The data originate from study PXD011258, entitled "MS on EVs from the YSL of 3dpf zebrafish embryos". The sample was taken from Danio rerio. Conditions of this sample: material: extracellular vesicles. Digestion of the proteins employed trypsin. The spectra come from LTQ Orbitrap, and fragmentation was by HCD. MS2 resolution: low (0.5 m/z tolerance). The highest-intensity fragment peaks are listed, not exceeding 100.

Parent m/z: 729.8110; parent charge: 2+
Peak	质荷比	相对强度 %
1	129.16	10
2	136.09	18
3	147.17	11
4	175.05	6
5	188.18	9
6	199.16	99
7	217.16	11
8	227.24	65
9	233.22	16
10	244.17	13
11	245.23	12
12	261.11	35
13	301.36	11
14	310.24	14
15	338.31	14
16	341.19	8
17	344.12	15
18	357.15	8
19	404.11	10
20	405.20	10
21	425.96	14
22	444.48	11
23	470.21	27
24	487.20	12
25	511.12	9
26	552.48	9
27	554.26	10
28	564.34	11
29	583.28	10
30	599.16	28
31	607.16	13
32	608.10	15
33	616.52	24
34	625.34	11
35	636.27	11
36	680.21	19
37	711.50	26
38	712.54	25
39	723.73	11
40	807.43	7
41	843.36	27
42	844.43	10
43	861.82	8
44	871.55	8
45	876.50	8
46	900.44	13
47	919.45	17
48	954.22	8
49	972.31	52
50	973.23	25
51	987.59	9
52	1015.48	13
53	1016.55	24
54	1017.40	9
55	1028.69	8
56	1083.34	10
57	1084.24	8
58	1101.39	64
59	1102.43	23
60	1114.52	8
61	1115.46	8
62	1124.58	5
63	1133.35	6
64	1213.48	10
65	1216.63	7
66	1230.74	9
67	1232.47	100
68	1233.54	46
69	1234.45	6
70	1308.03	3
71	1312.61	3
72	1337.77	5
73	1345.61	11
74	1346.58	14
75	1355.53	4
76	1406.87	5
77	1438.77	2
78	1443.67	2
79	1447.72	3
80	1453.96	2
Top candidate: LLMEEDEEC(cam)YK
Match confidence: 99%
PTMs: carbamidomethylation on C9 | Chemical formula: C61H95N13O24S2 | Calculated mass: 1457.6054 Da | Explained intensity: 50% | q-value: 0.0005 | Protein match: Large ribosomal subunit protein uL18 (rpl5b, Q6IQB1) | Organism: Danio rerio | Measured neutral mass: 1457.607 Da
Peak annotations: {"1232.47": "y9", "199.16": "a2", "227.24": "b2", "1101.39": "y8", "972.31": "y7", "1233.54": "y9 isotope", "599.16": "y4", "843.36": "y6", "470.21": "y3", "973.23": "y7 isotope", "1102.43": "y8 isotope", "136.09": "imm. Y", "310.24": "y2", "487.20": "b4", "1345.61": "y10", "147.17": "y1", "129.16": "y1-H2O", "844.43": "y6 isotope", "1312.61": "b10"}